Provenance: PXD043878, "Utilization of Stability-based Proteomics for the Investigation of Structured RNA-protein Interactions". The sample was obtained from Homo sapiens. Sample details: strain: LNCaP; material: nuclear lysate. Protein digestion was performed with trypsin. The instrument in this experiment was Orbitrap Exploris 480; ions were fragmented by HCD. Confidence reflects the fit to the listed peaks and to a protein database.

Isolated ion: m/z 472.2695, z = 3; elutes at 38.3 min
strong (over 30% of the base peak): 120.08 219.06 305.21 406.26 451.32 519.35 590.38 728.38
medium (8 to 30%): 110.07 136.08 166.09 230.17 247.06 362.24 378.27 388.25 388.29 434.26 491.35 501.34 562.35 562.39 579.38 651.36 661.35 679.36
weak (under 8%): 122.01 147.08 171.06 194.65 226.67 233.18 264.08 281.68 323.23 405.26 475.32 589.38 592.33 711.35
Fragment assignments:
y1+ 451.32
y2+ 579.38
y3+ 728.38
b1+ 406.26
b2+ 519.35
b3+ 590.38
y2-NH3+ 562.35
y2-NH3++ 281.68
y3-NH3+ 711.35
b2-H2O+ 501.34
a1+ 378.27
a2+ 491.35
a3+ 562.39
int(PC[Methylthio]-CO) 219.06
int(PC[Methylthio]) 247.06
tag ion 305.21
Best match: [TMTpro]-TIAPC[Methylthio]QK[TMTpro]
Certainty: 99%
PTMs: a TMTpro tag on the N-terminus, methylthio (MMTS) blocking on C5 and a TMTpro tag on K7 | Calculated monoisotopic mass: 1413.7969 Da | Precursor mass error: -7.2 ppm | Intensity explained: 70% | Cleavages seen: 6 of 6 | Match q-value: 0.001 | Species: Homo sapiens | Observed mass: 1413.787 Da | Order not shown by the fragments: none